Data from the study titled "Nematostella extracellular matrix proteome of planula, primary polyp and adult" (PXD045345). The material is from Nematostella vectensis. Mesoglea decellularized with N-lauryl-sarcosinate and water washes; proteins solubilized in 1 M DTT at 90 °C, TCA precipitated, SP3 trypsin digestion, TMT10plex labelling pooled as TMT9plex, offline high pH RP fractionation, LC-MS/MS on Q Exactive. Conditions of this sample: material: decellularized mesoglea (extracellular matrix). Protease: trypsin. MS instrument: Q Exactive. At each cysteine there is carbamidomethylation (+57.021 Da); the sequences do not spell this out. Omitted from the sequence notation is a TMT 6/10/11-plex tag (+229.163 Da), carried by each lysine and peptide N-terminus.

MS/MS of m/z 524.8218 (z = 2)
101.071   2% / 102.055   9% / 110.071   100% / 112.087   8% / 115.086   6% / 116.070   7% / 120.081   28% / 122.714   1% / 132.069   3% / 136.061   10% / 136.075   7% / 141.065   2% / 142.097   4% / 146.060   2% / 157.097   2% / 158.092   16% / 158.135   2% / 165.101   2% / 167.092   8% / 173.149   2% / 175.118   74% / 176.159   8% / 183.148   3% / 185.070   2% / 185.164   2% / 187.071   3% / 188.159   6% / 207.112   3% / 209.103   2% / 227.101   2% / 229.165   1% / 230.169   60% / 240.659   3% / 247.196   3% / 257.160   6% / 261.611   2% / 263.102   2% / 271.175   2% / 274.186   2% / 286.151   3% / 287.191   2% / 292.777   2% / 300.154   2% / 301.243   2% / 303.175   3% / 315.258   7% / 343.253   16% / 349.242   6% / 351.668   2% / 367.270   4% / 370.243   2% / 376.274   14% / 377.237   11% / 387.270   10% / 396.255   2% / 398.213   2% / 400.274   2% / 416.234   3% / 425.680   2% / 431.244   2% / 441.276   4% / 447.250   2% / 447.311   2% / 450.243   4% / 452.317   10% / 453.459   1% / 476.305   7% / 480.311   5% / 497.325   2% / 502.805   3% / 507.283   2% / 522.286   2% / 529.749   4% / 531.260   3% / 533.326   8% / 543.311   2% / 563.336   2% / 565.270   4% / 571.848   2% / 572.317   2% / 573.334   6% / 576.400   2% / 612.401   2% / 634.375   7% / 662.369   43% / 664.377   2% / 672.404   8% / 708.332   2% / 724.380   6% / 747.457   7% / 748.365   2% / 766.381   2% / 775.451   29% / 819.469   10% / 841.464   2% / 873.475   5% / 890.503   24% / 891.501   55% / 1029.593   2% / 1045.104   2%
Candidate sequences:
1. FVGELVR - 0.95
Modified residues: only the fixed ones
Calculated mass: 1047.6280 Da
Explained intensity: 44%
Bonds covered: 6 of 6
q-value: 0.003
Neutral mass: 1047.629 Da
Annotation:
  102.055 Imm-E
  112.087 Imm-R-NH3
  120.081 Imm-F
  158.092 y1-NH3
  175.118 y1
  230.169 intact tag
  257.160 y2-NH3
  274.186 y2
  300.154 int GEL
  349.242 a1
  370.243 y3-NH3
  377.237 b1
  387.270 y3
  476.305 b2
  533.326 b3
  573.334 y5
  634.375 a4
  662.369 b4
  672.404 y6
  747.457 a5
  775.451 b5